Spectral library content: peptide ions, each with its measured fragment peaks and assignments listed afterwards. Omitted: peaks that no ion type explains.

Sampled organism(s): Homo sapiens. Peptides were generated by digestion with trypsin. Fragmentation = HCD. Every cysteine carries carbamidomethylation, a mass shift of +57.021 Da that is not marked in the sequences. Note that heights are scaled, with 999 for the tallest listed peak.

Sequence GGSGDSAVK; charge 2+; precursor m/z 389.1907
- 147.113=999 y1
- 129.103=483 y1-H2O
- 130.087=307 y1-NH3
- 84.082=259 imm(K-NH3)
- 351.676=141 y8-H2O^2
- 258.146=101 int. SAV
- 115.051=89 b2
- 87.056=83 a2
- 576.299=72 y6
- 60.045=65 imm(S)
- 663.339=61 y7
- 323.163=52 y7-H2O^2
- 404.252=51 y4
- 72.082=43 imm(V)
- 519.279=41 y5
- 332.171=40 y7^2
- 246.182=31 y2
- 240.135=29 int. SAV-H2O
- 101.108=29 imm(K)
- 380.187=28 precursor-H2O^2
- 88.040=19 imm(D)
ID confidence: near certain

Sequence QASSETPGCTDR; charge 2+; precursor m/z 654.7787
- 705.300=999 y6
- 645.774=638 precursor-H2O^2
- 1109.455=349 y10
- 806.348=320 y7
- 172.109=229 a2
- 175.119=212 y1
- 200.104=208 b2
- 182.093=165 b2-H2O
- 155.082=150 int. PG
- 1022.422=138 y9
- 199.072=133 int. SE-H2O
- 353.153=130 y6^2
- 935.392=108 y8
- 608.247=101 y5
- 183.077=85 b2-NH3
- 102.056=76 imm(E)
- 269.125=75 b3-H2O
- 101.072=70 a1
- 217.083=61 int. SE
- 485.200=59 b5-H2O
- 587.238=53 b6-NH3
- 270.107=51 b3-NH3
- 586.244=47 b6-H2O
- 1180.495=45 y11
- 287.137=43 b3
- 551.222=42 y4
- 391.196=42 y3
- 318.131=41 int. SET
- 213.087=37 int. ET-H2O
- 357.140=36 b4-NH3
- 688.277=32 y6-NH3
- 917.377=31 y8-H2O
- 300.120=31 int. SET-H2O
- 356.157=30 b4-H2O
- 231.098=27 int. ET
- 403.676=24 y7^2
- 127.087=24 int. PG-CO
- 1091.436=23 y10-H2O
ID confidence: near certain

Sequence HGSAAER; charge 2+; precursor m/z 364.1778
- 110.072=999 imm(H)
- 590.290=388 y6
- 175.119=194 y1
- 195.088=193 b2
- 533.269=107 y5
- 355.173=81 precursor-H2O^2
- 167.093=52 a2
- 112.088=36 imm(R-NH3)
- 158.093=35 y1-NH3
- 446.233=33 y4
- 287.136=31 y2-NH3
- 424.195=28 b5
- 572.278=26 y6-H2O
- 282.120=21 b3
- 60.045=21 imm(S)
- 573.261=16 y6-NH3
- 375.199=16 y3
- 553.238=14 b6
- 515.256=13 y5-H2O
- 353.157=13 b4
- 102.056=13 imm(E)
ID confidence: near certain

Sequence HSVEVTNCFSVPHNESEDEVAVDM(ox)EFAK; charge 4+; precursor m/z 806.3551
- 926.431=999 y8
- 756.324=849 y6
- 1099.464=768 b19^2
- 855.393=740 y7
- 862.432=446 y8-CH4SO
- 1260.572=412 b11
- 1034.940=342 b18^2
- 552.278=307 b5
- 692.327=286 y6-CH4SO
- 1242.565=275 b11-H2O
- 225.099=196 b2
- 641.298=193 y5
- 1025.506=190 y9
- 453.210=180 b4
- 767.370=178 b7
- 365.221=168 y3
- 1143.487=166 b10-H2O
- 1090.459=165 b19-H2O^2
- 464.206=150 b8^2
- 245.077=143 int. ED
- 977.427=139 b17^2
- 653.328=139 b6
- 1149.003=132 b20^2
- 635.315=132 b6-H2O
- 694.278=128 int. PHNESE
- 1161.507=124 b10
- 1144.476=119 b10-NH3
- 392.112=106 int. DM(ox)E
- 494.265=106 y4
ID confidence: near certain